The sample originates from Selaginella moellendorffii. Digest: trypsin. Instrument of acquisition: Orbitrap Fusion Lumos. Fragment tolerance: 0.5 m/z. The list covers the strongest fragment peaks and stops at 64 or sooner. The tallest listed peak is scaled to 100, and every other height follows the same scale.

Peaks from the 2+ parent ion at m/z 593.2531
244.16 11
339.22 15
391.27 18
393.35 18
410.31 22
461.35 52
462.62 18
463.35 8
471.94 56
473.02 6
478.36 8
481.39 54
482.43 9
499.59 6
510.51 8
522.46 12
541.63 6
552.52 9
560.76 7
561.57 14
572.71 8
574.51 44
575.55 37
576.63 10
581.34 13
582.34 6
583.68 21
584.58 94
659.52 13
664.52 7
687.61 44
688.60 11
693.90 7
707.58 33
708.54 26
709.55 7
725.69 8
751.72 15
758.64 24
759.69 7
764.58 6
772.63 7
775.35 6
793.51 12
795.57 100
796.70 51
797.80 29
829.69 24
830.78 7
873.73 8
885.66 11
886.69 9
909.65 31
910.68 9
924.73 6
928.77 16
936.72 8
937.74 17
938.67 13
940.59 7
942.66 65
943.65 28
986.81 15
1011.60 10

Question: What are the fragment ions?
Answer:
393.35  y3 +FAR
522.46  y4 +E
708.54  y6 +DA
795.57  y7 +S
942.66  y8 +M(ox)
471.94  y8^2+
244.16  b2 +GW
391.27  b3 +M(ox)
478.36  b4 +S
664.52  b6 +DA
793.51  b7 +E
940.59  b8 +F
1011.60  b9 +A
775.35  b7-H2O
584.58  precursor-H2O^2+
709.55  y6 isotope
796.70  y7 isotope
943.65  y8 isotope

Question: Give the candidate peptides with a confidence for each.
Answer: GWM(ox)SDAEFAR (high)

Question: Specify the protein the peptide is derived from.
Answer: Lipoxygenase (LOX6, D8SDE9), residues 340 to 349.